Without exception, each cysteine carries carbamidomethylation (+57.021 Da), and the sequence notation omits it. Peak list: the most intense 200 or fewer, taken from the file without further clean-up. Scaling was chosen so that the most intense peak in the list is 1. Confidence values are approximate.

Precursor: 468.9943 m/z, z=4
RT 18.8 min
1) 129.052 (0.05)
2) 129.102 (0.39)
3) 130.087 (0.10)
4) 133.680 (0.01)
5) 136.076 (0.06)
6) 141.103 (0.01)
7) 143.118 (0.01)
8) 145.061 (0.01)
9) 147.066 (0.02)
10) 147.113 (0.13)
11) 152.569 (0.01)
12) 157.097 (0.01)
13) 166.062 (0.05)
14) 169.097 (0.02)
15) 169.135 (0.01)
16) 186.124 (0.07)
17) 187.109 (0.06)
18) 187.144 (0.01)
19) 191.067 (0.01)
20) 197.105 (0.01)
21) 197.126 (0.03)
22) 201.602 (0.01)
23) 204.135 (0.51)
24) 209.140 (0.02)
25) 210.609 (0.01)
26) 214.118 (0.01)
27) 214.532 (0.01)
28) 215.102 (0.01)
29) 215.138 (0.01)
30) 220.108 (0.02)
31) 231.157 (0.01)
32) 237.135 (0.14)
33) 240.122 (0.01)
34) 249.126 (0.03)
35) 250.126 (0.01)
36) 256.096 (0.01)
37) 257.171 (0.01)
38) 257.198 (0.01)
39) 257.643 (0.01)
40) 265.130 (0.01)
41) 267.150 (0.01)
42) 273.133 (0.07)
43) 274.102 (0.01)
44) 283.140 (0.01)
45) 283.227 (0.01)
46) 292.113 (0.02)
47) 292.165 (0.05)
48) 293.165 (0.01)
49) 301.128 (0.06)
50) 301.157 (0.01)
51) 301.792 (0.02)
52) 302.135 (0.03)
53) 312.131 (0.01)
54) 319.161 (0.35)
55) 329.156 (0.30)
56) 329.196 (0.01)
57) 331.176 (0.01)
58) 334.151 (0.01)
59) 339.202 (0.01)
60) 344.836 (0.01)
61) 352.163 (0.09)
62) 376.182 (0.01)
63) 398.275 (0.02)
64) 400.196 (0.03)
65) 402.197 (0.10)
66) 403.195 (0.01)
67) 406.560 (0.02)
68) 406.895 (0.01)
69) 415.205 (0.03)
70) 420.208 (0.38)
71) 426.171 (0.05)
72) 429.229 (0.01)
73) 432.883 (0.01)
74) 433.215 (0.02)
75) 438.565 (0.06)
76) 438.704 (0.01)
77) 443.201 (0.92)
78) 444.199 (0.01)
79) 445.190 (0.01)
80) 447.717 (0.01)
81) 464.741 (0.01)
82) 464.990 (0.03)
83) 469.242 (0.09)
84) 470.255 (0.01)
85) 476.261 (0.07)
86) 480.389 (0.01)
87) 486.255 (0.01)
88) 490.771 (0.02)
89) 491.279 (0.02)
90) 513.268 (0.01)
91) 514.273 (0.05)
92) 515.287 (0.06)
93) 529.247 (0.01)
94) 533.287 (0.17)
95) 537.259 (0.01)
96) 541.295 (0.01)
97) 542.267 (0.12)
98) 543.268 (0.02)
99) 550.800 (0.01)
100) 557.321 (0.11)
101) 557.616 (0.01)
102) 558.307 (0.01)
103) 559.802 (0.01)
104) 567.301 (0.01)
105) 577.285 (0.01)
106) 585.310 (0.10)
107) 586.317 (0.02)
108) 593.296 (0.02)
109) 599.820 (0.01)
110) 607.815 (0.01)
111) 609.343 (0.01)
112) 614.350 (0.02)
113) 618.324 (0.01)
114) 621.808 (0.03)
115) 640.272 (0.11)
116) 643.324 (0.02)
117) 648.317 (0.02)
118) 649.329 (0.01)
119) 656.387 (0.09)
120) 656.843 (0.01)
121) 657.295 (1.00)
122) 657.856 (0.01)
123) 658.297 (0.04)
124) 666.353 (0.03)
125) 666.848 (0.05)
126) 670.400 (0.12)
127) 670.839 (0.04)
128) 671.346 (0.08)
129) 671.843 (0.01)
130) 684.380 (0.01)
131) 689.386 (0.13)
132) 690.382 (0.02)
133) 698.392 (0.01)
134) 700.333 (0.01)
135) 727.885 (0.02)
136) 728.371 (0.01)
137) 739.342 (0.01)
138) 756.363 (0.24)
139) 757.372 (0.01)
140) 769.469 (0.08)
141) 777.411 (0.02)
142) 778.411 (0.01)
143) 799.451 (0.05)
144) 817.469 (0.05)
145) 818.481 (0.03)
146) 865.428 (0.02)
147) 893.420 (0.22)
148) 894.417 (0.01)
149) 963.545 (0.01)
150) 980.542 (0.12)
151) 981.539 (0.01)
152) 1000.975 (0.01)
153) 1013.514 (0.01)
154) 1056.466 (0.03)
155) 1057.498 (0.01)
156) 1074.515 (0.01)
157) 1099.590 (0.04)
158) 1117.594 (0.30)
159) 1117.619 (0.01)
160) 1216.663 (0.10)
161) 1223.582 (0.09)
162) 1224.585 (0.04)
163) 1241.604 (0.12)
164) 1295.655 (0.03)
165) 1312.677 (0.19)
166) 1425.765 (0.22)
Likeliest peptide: RGDNVDVHYKGVLTN[+0.9840]GK (prob. 99%)
Modifications: deamidation on N15 | Theoretical neutral mass: 1871.9490 Da | Bond coverage: 14 of 16 | Organism: Sordaria macrospora
Ion assignments: y_1-H2O+ (129.102) | y_1-NH3+ (130.087) | Y immonium (136.076) | y_1+ (147.113) | int(GV) (157.097) | y_2-H2O+ (186.124) | y_2-NH3+ (187.109) | int(LT-CO) (187.144) | b_2-NH3+ (197.105) | int(LT-H2O) (197.126) | y_4-H2O++ (201.602) | y_2+ (204.135) | int(VH-CO) (209.140) | y_4++ (210.609) | int(NV) (214.118) | int(VD) (215.102) | int(LT) (215.138) | int(VH) (237.135) | y_5++ (267.150) | int(HY-CO) (273.133) | int(TN[+0.9840]G) (274.102) | int(YK) (292.165) | int(HY) (301.128) | y_3-NH3+ (302.135) | b_3-NH3+ (312.131) | y_3+ (319.161) | b_3+ (329.156) | int(DVH) (352.163) | int(KGVL) (398.275) | int(VHY) (400.196) | y_4-H2O+ (402.197) | a_4+ (415.205) | y_4+ (420.208) | b_4-NH3+ (426.171) | b_8-NH3++ (438.704) | b_4+ (443.201) | precursor-NH3++++ (464.741) | y_9++ (490.771) | a_5+ (514.273) | y_5-H2O+ (515.287) | y_5+ (533.287) | b_5+ (542.267) | b_5+ 13C (543.268) | y_6-H2O+ (614.350) | b_6-NH3+ (640.272) | b_6+ (657.295) | b_6+ 13C (658.297) | y_12++ (666.353) | b_12++ (670.839) | y_7+ (689.386) | a_7+ (728.371) | b_7-NH3+ (739.342) | b_7+ (756.363) | b_7+ 13C (757.372) | y_8+ (817.469) | a_8+ (865.428) | b_8+ (893.420) | b_8+ 13C (894.417) | y_9+ (980.542) | y_9+ 13C (981.539) | y_10-H2O+ (1099.590) | y_10+ (1117.594) | y_11+ (1216.663) | b_11-H2O+ (1223.582) | b_11-H2O+ 13C (1224.585) | b_11+ (1241.604)

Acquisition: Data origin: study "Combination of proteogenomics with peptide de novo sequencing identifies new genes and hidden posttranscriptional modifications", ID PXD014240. The sample under study is from Sordaria macrospora. Sample conditions: strain: R19027 (wild type); genotype: wild type; genome: PRJNA391581; material: mycelium; time: 7 days; medium: BMM liquid medium; method: trypsin digestion, pH 8. Cleavage enzyme: trypsin.